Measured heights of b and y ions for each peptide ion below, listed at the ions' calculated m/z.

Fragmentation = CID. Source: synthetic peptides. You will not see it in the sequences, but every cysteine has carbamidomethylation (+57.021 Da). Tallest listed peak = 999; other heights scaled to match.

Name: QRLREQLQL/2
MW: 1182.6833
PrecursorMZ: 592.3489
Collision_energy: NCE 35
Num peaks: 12
260.1605 86 y2
285.1670 57 b2
342.2010 86 b5++
398.2510 57 b3
406.2303 114 b6++
462.7723 200 b7++
501.3031 86 y4
526.8016 999 b8++
554.3521 200 b4
683.3947 57 b5
786.4468 86 y6
899.5309 257 y7

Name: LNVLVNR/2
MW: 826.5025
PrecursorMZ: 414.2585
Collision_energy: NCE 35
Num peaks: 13
175.1190 160 y1
228.1343 679 b2
289.1619 190 y2
300.6950 589 y5++
327.2027 480 b3
357.7165 80 y6++
388.2303 659 y3
440.2867 200 b4
501.3144 889 y4
539.3552 70 b5
600.3828 999 y5
653.3981 30 b6
714.4257 70 y6

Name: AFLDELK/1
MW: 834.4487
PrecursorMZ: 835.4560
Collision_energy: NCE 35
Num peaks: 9
260.1969 250 y2
332.1969 130 b3
389.2395 380 y3
447.2238 330 b4
504.2664 589 y4
576.2664 999 b5
617.3505 729 y5
689.3505 789 b6
764.4189 140 y6

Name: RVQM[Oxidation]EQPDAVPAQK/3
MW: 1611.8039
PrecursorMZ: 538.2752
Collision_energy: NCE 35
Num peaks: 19
222.1343 20 y4++
256.1768 10 b2
266.1390 10 b4++
330.6603 100 b5++
384.2354 80 b3
394.6896 390 b6++
413.2269 999 y8++
443.2613 230 y4
477.2562 10 y9++
500.7295 20 b8++
531.2708 50 b4
585.7822 210 b10++
613.3668 50 y6
615.2952 20 y11++
660.3134 40 b5
728.3937 40 y7
733.8564 20 b13++
788.3719 420 b6
825.4465 470 y8

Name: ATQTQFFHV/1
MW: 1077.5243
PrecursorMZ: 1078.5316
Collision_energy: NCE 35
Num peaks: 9
402.2136 70 y3
530.2569 20 b5
549.2820 140 y4
677.3406 130 y5
778.3882 140 y6
824.3937 160 b7
906.4468 40 y7
961.4526 999 b8
1007.4945 20 y8

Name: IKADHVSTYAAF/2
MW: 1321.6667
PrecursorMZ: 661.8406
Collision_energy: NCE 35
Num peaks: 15
237.1234 30 y2
428.2504 10 b4
471.2238 20 y4
508.2640 30 b9++
543.7825 180 b10++
565.3093 120 b5
579.3011 999 b11++
605.2986 10 y11++
751.4097 30 b7
852.4574 30 b8
895.4308 10 y8
1015.5208 60 b9
1081.4949 30 y10
1086.5579 100 b10
1157.5950 30 b11

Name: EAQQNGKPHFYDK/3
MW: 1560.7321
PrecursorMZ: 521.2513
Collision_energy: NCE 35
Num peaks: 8
403.6952 428 y6++
496.2534 571 y8++
553.2749 714 y9++
617.3042 428 y10++
681.3335 428 y11++
708.3206 999 b12++
716.8521 143 y12++
806.3832 143 y6

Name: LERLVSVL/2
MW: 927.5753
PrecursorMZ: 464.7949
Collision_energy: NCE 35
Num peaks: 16
132.1019 30 y1
231.1703 250 y2
243.1339 80 b2
306.1974 10 b5++
318.2024 300 y3
349.7134 100 b6++
399.2350 519 b3
408.2529 90 y7++
417.2708 50 y4
512.3191 80 b4
530.3548 30 y5
611.3875 999 b5
686.4559 140 y6
698.4196 589 b6
797.4880 909 b7
815.4985 30 y7

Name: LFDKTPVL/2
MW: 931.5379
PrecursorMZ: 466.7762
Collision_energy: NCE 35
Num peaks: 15
231.1703 10 y2
261.1598 330 b2
328.2231 60 y3
351.6947 60 b6++
376.1867 40 b3
401.2289 260 b7++
410.2342 40 y7++
429.2708 30 y4
504.2816 30 b4
557.3657 50 y5
605.3293 50 b5
672.3926 999 y6
702.3821 20 b6
801.4505 440 b7
819.4611 80 y7

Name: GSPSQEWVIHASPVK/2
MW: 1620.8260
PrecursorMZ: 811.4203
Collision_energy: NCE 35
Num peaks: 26
343.2340 100 y3
430.2660 40 y4
457.2041 10 b5
501.3031 90 y5
583.3218 10 y10++
586.2467 30 b6
638.3621 250 y6
647.3511 30 y11++
688.8333 10 b13++
690.8671 30 y12++
738.3675 40 b14++
739.3936 999 y13++
751.4461 220 y7
772.3260 60 b7
782.9095 60 y14++
850.5145 170 y8
871.3945 50 b8
984.4785 60 b9
1036.5939 320 y9
1121.5375 100 b10
1165.6365 160 y10
1192.5746 60 b11
1279.6066 180 b12
1293.6949 30 y11
1380.7271 40 y12
1475.7278 50 b14